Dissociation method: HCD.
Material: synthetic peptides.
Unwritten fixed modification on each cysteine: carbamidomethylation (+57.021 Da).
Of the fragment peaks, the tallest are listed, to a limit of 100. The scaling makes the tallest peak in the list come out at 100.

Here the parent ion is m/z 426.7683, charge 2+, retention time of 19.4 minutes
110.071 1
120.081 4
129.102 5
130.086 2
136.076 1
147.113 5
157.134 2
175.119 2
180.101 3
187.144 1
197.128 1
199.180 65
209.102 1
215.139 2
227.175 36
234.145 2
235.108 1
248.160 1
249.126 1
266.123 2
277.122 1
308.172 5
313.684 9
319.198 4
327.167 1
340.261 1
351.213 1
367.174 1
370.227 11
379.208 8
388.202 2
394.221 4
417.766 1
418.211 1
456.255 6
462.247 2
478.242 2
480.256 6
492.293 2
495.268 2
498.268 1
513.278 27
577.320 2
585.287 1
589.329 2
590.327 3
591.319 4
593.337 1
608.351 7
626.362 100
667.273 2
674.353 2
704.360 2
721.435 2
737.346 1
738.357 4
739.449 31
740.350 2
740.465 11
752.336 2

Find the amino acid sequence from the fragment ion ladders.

Charge 2+ and m/z 426.7683 put the neutral mass of the precursor at 851.522 Da.

The y ions, taken from the C-terminus, build up from water plus a proton (19.018):
y1 147.113: +128.095 = K
y2 248.160: +101.047 = T
y3 319.198: +71.038 = A
y4 456.255: +137.057 = H
y5 513.278: +57.023 = G
y6 626.362: +113.084 = L/I
y7 739.449: +113.087 = L/I
Step from the final y ion to the whole peptide (MH+): 113.08 = L/I

In the b series, reading runs from the N-terminus and begins at a proton (1.007):
b2 227.175: +226.168 = a mass that would fit L/I + L/I
b3 340.261: +113.086 = L/I

Matched to ILLGHATK, 851.523 Da calc. The mass differences alone cannot distinguish L from I.

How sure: high
Fragment matches: y1 at 147.11, y2 at 248.16, y3 at 319.20, y4 at 456.26, y5 at 513.28, y6 at 626.36, y6^2+ at 313.68, y7 at 739.45, y7^2+ at 370.23, b2 at 227.18, b3 at 340.26, y1-H2O at 129.10, y1-NH3 at 130.09, y5-H2O at 495.27, y6-H2O at 608.35, y7-H2O at 721.44, a2 at 199.18, precursor-H2O^2+ at 417.77, internal HA at 209.10, internal GHA at 266.12, internal LGH at 308.17, internal GHAT at 367.17, internal LGHA at 379.21, imm(H) at 110.07